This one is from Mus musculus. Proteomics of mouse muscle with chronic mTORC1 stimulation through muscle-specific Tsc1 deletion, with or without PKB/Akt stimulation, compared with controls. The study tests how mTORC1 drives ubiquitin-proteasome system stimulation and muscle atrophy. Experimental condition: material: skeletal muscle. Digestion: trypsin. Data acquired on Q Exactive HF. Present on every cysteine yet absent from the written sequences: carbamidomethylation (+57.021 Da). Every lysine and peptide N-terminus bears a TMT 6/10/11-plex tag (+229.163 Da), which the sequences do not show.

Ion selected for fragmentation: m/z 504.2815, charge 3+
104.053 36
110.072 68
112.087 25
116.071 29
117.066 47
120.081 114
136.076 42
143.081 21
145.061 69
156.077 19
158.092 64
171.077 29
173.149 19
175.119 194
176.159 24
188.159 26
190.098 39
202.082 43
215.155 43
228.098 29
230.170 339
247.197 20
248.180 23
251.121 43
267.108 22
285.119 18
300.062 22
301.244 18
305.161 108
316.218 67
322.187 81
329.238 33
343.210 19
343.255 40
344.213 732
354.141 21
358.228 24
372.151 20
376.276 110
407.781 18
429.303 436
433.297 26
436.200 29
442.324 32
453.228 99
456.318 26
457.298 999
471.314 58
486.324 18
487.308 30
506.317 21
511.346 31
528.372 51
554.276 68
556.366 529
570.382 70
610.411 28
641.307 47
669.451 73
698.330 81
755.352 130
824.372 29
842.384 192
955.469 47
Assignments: imm(M) = 104.053, imm(R-NH3) = 112.087, int(SG-CO) = 117.066, imm(F) = 120.081, int(SG) = 145.061, y1-NH3+ = 158.092, y1+ = 175.119, int(SGG) = 202.082, whole tag = 230.170, y2-NH3+ = 305.161, a1+ = 316.218, y2+ = 322.187, b1+ = 344.213, a2+ = 429.303, y3-NH3+ = 436.200, y3+ = 453.228, b2+ = 457.298, a3+ = 528.372, y4+ = 554.276, b3+ = 556.366, y5+ = 641.307, b4+ = 669.451, y6+ = 698.330, y7+ = 755.352, y8-H2O+ = 824.372, y8+ = 842.384, y9+ = 955.469
Possible identities: {"NIVLSGGSTMFR": "firm"}
Modified residues: only the fixed ones; Elemental formula: C63[13C]4H112N17[15N]O19S; Calculated mass: 1509.8176 Da; Explained intensity: 80%; Backbone bonds with an ion: 11 of 11; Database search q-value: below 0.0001; Source protein: Actin-related protein 3 (Actr3, Q99JY9); Location: 318-329; Organism: Mus musculus; Stretches of unproven order: none